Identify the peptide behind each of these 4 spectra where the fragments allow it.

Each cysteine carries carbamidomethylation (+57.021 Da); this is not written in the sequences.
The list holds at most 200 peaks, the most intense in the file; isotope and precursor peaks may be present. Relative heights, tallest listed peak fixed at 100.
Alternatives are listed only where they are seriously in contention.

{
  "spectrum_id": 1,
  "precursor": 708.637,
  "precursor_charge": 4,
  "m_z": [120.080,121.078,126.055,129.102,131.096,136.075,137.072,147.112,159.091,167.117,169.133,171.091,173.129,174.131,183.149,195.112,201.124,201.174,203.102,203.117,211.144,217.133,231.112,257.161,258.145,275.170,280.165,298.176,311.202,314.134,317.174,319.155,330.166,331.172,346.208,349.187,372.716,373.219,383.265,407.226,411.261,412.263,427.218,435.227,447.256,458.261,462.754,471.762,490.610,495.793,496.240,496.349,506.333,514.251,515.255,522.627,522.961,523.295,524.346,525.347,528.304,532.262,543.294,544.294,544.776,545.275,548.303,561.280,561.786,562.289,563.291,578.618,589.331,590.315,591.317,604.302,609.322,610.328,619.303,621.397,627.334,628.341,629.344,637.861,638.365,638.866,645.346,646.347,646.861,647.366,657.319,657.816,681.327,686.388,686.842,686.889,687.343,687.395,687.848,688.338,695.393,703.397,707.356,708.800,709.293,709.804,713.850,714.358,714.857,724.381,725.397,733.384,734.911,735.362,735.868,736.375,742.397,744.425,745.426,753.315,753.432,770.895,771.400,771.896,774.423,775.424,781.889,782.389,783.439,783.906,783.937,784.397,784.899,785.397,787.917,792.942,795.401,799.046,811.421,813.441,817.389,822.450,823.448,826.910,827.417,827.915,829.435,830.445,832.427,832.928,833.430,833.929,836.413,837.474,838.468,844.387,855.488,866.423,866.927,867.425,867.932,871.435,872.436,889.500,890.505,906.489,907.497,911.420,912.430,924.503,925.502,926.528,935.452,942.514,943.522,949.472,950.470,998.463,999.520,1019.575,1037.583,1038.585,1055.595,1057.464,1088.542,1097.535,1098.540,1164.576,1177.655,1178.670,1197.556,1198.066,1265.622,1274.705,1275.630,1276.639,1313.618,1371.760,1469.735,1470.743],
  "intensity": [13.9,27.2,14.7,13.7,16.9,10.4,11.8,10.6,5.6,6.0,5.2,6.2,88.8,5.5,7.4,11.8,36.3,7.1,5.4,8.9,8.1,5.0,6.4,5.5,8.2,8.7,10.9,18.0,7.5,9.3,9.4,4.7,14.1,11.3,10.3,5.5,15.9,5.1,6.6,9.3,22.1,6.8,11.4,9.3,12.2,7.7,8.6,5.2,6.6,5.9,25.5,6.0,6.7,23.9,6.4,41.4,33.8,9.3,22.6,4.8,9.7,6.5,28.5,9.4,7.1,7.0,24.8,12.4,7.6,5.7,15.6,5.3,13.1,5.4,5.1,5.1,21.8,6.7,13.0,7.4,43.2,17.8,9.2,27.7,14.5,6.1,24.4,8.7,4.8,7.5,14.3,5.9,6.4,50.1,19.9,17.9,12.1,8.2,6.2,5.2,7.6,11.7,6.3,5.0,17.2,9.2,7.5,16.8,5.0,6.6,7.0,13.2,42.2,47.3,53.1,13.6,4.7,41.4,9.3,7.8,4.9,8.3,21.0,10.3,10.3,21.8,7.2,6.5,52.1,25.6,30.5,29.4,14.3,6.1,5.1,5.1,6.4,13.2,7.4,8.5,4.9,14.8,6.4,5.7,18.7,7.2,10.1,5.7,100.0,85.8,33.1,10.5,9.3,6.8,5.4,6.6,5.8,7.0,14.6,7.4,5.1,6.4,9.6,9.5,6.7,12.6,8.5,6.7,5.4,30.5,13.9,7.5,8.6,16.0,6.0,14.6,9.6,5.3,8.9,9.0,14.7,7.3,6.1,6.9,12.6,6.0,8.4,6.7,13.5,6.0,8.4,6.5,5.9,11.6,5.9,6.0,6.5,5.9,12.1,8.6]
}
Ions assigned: y(1)-H2O 129.102, y(1) 147.112, internal PP-CO 167.117, a(2) 173.129, a(2) M+1 174.131, internal IP-CO 183.149, internal PP 195.112, b(2) 201.124, internal TT 203.102, internal IP 211.144, y(2)-H2O 257.161, y(2)-NH3 258.145, y(2) 275.170, internal IPS-H2O 280.165, internal IPS 298.176, b(3) 330.166, y(3) 346.208, internal PPPG 349.187, y(7)++ 372.716, y(7)++ M+1 373.219, y(8)-H3PO4++ 407.226, internal IPSI 411.261, internal IPSI M+1 412.263, y(4) 447.256, b(5)-H2O 514.251, b(5)-H2O M+1 515.255, internal PSIIL 524.346, internal PSIIL M+1 525.347, b(5) 532.262, internal PPPPPG 543.294, internal PPPPPG M+1 544.294, y(5) 548.303, y(10)++ 561.280, y(10)++ M+1 561.786, y(10)++ M+2 562.289, y(12)-H3PO4++ 589.331, internal PSIILP 621.397, b(6)-H2O 627.334, b(6)-H2O M+1 628.341, b(6)-H2O M+2 629.344, y(13)-H3PO4++ 637.861, y(13)-H3PO4++ M+1 638.365, y(13)-H3PO4++ M+2 638.866, b(6) 645.346, b(6) M+1 646.347, y(6) 647.366, y(14)-H3PO4++ 686.388, y(13)++ 686.842, y(14)-H3PO4++ M+1 686.889, y(13)++ M+1 687.343, y(14)-H3PO4++ M+2 687.395, y(13)++ M+2 687.848, y(13)++ M+3 688.338, b(7)-H2O 724.381, y(15)-H3PO4++ 734.911, b(7) 742.397, y(7) 744.425, y(7) M+1 745.426, y(16)-H3PO4++ 783.439, y(15)++ 783.906, y(16)-H3PO4++ M+1 783.937, y(15)++ M+1 784.397, y(15)++ M+2 784.899, y(15)++ M+3 785.397, b(8)-H2O 811.421, y(8)-H3PO4 813.441, b(8) 829.435, b(8) M+1 830.445, y(16)++ 832.427, y(16)++ M+1 832.928, y(16)++ M+2 833.430, y(16)++ M+3 833.929, y(8) 911.420, y(8) M+1 912.430, b(9)-H2O 924.503, b(9)-H2O M+1 925.502, y(9)-H3PO4 926.528, b(9) 942.514, b(9) M+1 943.522, b(10)-H2O 1037.583, b(10)-H2O M+1 1038.585, b(10) 1055.595, y(12)-H3PO4 1177.655, y(12)-H3PO4 M+1 1178.670, y(13)-H3PO4 1274.705, y(12) 1275.630, y(12) M+1 1276.639, y(14)-H3PO4 1371.760, y(14) 1469.735, y(14) M+1 1470.743
Suggested sequence: SIETTIPSIILPPPPPGPLS[+79.9663]PVTTAQK
Reliability: confident
Share of listed intensity explained: 57%

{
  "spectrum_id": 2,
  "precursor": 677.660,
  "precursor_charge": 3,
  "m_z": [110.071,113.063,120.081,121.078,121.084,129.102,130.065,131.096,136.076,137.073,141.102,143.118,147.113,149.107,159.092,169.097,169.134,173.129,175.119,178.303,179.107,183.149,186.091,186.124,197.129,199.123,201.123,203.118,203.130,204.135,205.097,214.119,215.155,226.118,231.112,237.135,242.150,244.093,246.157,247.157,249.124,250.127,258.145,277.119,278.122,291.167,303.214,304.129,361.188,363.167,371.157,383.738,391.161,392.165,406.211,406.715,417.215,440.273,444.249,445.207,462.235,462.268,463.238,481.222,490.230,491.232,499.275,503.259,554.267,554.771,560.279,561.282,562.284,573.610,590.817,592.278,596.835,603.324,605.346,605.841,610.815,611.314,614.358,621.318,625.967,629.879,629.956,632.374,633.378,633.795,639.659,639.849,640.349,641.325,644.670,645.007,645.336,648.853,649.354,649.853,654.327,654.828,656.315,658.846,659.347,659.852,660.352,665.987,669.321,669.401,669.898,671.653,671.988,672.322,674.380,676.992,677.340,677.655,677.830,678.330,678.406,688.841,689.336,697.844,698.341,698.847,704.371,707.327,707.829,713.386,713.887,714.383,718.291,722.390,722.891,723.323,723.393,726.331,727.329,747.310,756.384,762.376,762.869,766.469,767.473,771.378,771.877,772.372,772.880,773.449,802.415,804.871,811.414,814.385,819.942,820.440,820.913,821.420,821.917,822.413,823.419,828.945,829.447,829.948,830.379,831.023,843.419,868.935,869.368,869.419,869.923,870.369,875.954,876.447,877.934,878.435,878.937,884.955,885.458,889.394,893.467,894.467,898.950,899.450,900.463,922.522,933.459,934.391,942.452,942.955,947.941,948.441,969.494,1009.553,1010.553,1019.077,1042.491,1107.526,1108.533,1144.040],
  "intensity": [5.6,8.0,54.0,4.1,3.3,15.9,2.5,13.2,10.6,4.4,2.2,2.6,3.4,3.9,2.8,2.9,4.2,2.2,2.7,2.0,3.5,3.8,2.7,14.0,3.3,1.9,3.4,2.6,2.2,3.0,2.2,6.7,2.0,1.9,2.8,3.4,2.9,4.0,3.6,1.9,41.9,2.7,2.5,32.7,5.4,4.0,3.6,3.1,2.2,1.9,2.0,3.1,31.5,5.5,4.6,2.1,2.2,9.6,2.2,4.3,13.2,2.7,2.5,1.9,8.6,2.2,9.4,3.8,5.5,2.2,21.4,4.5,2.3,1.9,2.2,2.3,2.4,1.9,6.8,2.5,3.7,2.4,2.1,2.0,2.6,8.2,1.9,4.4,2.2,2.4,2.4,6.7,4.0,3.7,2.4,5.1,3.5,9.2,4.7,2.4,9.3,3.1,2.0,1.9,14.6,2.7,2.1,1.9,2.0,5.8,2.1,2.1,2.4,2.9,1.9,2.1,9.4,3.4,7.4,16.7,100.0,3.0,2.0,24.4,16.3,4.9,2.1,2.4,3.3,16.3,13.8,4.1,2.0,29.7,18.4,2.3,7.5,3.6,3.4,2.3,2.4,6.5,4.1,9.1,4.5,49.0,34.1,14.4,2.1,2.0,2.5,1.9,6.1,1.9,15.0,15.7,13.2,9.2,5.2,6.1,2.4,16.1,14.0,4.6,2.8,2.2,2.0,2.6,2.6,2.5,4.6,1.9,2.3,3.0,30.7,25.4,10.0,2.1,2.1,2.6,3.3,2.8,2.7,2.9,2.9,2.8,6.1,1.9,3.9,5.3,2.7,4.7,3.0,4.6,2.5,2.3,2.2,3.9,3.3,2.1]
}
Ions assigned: H immonium 110.071, F immonium 120.081, F immonium M+1 121.084, y(1)-H2O 129.102, y(1) 147.113, internal SI-CO 173.129, internal NV-CO 186.124, internal SI 201.123, internal NV 214.119, internal EN 244.093, a(2) 249.124, a(2) M+1 250.127, b(2) 277.119, b(2) M+1 278.122, y(2) 303.214, internal NVF 361.188, a(3) 363.167, y(6)++ 383.738, b(3) 391.161, b(3) M+1 392.165, y(3) 440.273, a(4) 462.235, a(4) M+1 463.238, b(4) 490.230, b(4) M+1 491.232, y(9)++ 554.267, y(9)++ M+1 554.771, y(10)++ 610.815, y(10)++ M+1 611.314, precursor-H3PO4+++ 645.007, precursor-H3PO4+++ M+1 645.336, y(12)-H3PO4++ 648.853, y(12)-H3PO4++ M+1 649.354, y(12)-H3PO4++ M+2 649.853, y(11)++ 654.327, y(11)++ M+1 654.828, precursor-H2O+++ 671.653, precursor-H2O+++ M+1 671.988, precursor-H2O+++ M+2 672.322, precursor+++ 677.655, y(12)-H2O++ 688.841, y(12)-H2O++ M+1 689.336, y(12)++ 697.844, y(12)++ M+1 698.341, y(12)++ M+2 698.847, y(13)-H3PO4++ 722.390, y(13)-H3PO4++ M+1 722.891, y(13)-H3PO4++ M+2 723.393, y(13)-H2O++ 762.376, y(13)-H2O++ M+1 762.869, y(6) 766.469, y(6) M+1 767.473, y(13)++ 771.378, y(13)++ M+1 771.877, y(13)++ M+2 772.372, y(13)++ M+3 772.880, y(14)++ 820.913, y(14)++ M+1 821.420, y(14)++ M+2 821.917, y(14)++ M+3 822.413, y(15)-H3PO4++ 828.945, y(15)-H3PO4++ M+1 829.447, y(15)-H3PO4++ M+2 829.948, y(15)-H2O++ 868.935, y(15)-NH3++ 869.419, y(15)-NH3++ M+1 869.923, y(15)++ 877.934, y(15)++ M+1 878.435, y(15)++ M+2 878.937, y(16)-H3PO4++ 893.467, y(8)-H3PO4 922.522, y(7) 933.459, y(16)++ 942.452, y(16)++ M+1 942.955, y(9)-H3PO4 1009.553, y(9)-H3PO4 M+1 1010.553, y(9) 1107.526, y(9) M+1 1108.533
Suggested sequence: FENVFSSISSS[+79.9663]PTKHRK
Reliability: fairly confident
Alternative assignments: FENVFSSISS[+79.9663]SPTKHRK (doubtful)
The doubt is over which residue is modified.
Share of listed intensity explained: 56%

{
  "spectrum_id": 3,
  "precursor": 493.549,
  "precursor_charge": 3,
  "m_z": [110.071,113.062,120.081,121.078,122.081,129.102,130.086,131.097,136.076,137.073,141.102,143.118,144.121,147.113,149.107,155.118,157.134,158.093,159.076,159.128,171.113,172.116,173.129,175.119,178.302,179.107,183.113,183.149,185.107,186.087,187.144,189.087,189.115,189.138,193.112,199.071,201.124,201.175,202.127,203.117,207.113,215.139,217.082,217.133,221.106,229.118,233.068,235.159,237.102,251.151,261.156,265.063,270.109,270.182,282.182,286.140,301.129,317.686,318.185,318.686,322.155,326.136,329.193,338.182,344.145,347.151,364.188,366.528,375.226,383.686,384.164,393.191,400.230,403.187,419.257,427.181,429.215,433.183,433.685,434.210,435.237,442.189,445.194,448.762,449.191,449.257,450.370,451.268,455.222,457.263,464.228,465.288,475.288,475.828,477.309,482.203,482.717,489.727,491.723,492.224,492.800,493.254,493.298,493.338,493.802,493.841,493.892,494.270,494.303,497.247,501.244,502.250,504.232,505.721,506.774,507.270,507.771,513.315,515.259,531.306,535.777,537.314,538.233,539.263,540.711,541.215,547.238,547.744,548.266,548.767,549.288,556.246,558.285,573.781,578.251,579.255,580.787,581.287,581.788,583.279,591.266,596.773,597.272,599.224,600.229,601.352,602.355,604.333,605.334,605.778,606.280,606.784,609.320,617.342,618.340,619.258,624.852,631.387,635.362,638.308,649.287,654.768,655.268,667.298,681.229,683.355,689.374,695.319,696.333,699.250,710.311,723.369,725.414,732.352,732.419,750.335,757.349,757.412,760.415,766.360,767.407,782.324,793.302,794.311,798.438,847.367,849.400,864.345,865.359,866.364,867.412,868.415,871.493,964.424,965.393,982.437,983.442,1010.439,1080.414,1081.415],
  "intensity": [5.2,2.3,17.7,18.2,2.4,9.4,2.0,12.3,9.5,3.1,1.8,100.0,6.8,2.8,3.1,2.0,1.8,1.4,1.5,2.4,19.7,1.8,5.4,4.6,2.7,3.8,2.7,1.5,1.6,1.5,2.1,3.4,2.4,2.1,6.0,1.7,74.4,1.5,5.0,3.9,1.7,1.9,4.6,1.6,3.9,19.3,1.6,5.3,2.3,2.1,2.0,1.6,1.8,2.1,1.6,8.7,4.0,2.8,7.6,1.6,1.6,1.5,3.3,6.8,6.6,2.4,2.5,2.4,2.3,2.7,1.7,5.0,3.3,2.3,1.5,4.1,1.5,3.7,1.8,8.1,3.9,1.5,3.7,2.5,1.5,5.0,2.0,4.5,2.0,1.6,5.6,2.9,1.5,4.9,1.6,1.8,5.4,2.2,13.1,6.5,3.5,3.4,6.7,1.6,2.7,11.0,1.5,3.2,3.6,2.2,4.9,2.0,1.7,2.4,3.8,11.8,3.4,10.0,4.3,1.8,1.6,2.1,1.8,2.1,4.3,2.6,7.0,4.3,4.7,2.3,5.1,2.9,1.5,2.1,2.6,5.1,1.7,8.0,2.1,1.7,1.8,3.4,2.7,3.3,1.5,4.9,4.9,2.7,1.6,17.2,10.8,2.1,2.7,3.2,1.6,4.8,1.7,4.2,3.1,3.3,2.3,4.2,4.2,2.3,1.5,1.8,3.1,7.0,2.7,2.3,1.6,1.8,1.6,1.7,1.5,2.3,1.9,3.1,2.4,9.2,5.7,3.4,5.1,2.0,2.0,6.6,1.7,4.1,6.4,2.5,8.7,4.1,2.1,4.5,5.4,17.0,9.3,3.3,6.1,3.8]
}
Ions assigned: H immonium 110.071, Y immonium 136.076, a(2) 143.118, a(2) M+1 144.121, b(2) 171.113, b(2) M+1 172.116, internal DT-CO 189.087, internal DT-H2O 199.071, y(2)-H3PO4 201.124, y(2)-H3PO4 M+1 202.127, internal DT 217.082, internal LD 229.118, b(3) 286.140, internal HY 301.129, internal DID 344.145, y(3)-H3PO4 364.188, y(7)-H3PO4++ 383.686, internal AGHH 403.187, y(8)-H3PO4++ 434.210, internal DIDT 445.194, y(9)-H3PO4++ 491.723, y(9)-H3PO4++ M+1 492.224, y(4)-H3PO4 501.244, y(4)-H3PO4 M+1 502.250, y(9)++ 540.711, y(9)++ M+1 541.215, y(10)-H3PO4++ 548.266, y(10)-H3PO4++ M+1 548.767, y(4) 599.224, y(4) M+1 600.229, y(11)-H3PO4++ 605.778, y(11)-H3PO4++ M+1 606.280, y(11)-H3PO4++ M+2 606.784, y(5)-H3PO4 638.308, y(11)++ 654.768, y(11)++ M+1 655.268, y(6)-H3PO4 695.319, y(6)-H3PO4 M+1 696.333, y(7)-H3PO4 766.360, y(6) 793.302, y(6) M+1 794.311, y(7) 864.345, y(8)-H3PO4 867.412, y(8)-H3PO4 M+1 868.415, y(8) 965.393, y(9)-H3PO4 982.437, y(9)-H3PO4 M+1 983.442, y(9) 1080.414, y(9) M+1 1081.415
Suggested sequence: GLDIDTAGHHYT[+79.9663]V
Reliability: confident
Share of listed intensity explained: 48%

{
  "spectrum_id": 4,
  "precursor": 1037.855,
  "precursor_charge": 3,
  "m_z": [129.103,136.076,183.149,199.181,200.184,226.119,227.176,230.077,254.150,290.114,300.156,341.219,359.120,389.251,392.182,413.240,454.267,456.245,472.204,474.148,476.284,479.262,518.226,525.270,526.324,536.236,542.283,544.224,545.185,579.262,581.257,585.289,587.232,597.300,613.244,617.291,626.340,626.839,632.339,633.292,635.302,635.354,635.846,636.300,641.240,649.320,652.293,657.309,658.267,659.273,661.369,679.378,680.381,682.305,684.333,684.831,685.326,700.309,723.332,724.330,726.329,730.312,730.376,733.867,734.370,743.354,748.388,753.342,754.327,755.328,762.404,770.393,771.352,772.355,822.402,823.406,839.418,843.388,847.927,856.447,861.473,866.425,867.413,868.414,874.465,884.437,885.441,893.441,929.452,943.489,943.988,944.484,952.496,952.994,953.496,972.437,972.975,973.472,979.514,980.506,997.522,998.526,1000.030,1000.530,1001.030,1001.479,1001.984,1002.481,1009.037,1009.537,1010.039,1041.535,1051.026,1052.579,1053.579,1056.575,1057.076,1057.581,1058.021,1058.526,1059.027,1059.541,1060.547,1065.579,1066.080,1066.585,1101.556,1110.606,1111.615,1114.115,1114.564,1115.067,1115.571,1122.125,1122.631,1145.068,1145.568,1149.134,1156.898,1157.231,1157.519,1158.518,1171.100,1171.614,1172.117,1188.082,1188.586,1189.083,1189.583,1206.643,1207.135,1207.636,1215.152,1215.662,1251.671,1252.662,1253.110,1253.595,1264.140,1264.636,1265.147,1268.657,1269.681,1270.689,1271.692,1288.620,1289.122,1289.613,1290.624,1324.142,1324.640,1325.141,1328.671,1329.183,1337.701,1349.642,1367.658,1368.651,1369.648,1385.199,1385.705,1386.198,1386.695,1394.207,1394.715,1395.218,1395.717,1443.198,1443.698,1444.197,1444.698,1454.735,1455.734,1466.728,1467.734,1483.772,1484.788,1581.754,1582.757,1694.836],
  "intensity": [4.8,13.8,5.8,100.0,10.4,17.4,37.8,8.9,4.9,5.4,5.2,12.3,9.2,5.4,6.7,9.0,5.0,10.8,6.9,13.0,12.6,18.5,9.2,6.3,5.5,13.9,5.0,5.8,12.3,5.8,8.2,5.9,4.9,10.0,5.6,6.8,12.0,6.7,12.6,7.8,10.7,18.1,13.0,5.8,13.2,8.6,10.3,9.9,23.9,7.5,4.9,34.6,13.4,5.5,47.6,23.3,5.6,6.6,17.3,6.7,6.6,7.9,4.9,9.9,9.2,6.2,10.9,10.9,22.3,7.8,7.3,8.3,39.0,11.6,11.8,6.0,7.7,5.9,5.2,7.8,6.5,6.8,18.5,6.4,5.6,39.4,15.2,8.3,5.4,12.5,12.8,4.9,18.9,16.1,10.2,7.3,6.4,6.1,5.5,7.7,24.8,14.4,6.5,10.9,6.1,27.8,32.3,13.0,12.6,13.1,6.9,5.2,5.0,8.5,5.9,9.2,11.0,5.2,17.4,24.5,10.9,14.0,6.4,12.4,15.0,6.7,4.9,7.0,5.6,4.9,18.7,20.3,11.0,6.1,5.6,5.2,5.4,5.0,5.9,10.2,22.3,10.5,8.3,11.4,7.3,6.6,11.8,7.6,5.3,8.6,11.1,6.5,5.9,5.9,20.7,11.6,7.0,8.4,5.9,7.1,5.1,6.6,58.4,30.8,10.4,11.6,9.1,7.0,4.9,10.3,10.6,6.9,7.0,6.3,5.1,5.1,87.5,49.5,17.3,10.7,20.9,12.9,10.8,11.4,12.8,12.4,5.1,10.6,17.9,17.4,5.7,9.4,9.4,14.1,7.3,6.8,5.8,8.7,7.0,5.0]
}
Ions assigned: y(1)-H2O 129.103, Y immonium 136.076, a(2) 199.181, a(2) M+1 200.184, b(2) 227.176, internal ND 230.077, b(3) 341.219, y(4) 389.251, internal YLD 392.182, b(4) 456.245, internal NDDE 474.148, y(5) 476.284, internal PIGQE 525.270, y(11)++ 579.262, y(7)-H3PO4 632.339, b(6)-H2O 682.305, y(13)++ 684.333, y(13)++ M+1 684.831, y(13)++ M+2 685.326, b(6) 700.309, y(7) 730.312, y(14)++ 733.867, y(14)++ M+1 734.370, a(7) 743.354, b(7)-H2O 753.342, b(7)-NH3 754.327, b(7)-NH3 M+1 755.328, b(7) 771.352, b(7) M+1 772.355, y(16)++ 847.927, a(8) 856.447, b(8)-H2O 866.425, b(8)-NH3 867.413, b(8)-NH3 M+1 868.414, y(9)-H3PO4 874.465, b(8) 884.437, b(8) M+1 885.441, y(17)++ 929.452, y(19)-H3PO4++ 952.496, y(19)-H3PO4++ M+1 952.994, y(19)-H3PO4++ M+2 953.496, y(9) 972.437, y(18)++ 972.975, y(18)++ M+1 973.472, b(9)-H2O 979.514, b(9) 997.522, b(9) M+1 998.526, y(19)++ 1001.479, y(19)++ M+1 1001.984, y(19)++ M+2 1002.481, y(20)-H3PO4++ 1009.037, y(20)-H3PO4++ M+1 1009.537, y(20)-H3PO4++ M+2 1010.039, y(20)++ 1058.021, y(20)++ M+1 1058.526, y(20)++ M+2 1059.027, y(20)++ M+3 1059.541, y(21)-H3PO4++ 1065.579, y(21)-H3PO4++ M+1 1066.080, y(21)-H3PO4++ M+2 1066.585, b(10) 1110.606, b(10) M+1 1111.615, y(21)++ 1114.564, y(21)++ M+1 1115.067, y(21)++ M+2 1115.571, y(22)-H3PO4++ 1122.125, y(22)-H3PO4++ M+1 1122.631, y(11) 1157.519, y(11) M+1 1158.518, y(22)++ 1171.100, y(22)++ M+1 1171.614, y(22)++ M+2 1172.117, y(13)-H3PO4 1269.681, y(13)-H3PO4 M+1 1270.689, y(13)-H3PO4 M+2 1271.692, y(25)++ 1328.671, y(25)++ M+1 1329.183, y(13)-H2O 1349.642, y(13) 1367.658, y(13) M+1 1368.651, y(13) M+2 1369.648, y(27)-H3PO4++ 1394.207, y(27)-H3PO4++ M+1 1394.715, y(27)-H3PO4++ M+2 1395.218, y(27)-H3PO4++ M+3 1395.717, y(27)++ 1443.198, y(27)++ M+1 1443.698, y(27)++ M+2 1444.197, y(27)++ M+3 1444.698, y(14) 1466.728, y(14) M+1 1467.734, y(15)-H3PO4 1483.772, y(15)-H3PO4 M+1 1484.788, y(15) 1581.754, y(15) M+1 1582.757, y(16) 1694.836
Suggested sequence: LINDDEALLIGSYLDVPIGQEISS[+79.9663]SGGKK
Reliability: tentative
Alternative assignments: LINDDEALLIGSYLDVPIGQEIS[+79.9663]SSGGKK (doubtful)
The doubt is over which residue is modified.

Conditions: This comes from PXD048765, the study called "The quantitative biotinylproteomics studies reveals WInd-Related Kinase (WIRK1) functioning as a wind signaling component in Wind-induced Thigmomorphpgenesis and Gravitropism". Sample source (organism): Arabidopsis thaliana. MS/MS acquired on Orbitrap Fusion Lumos.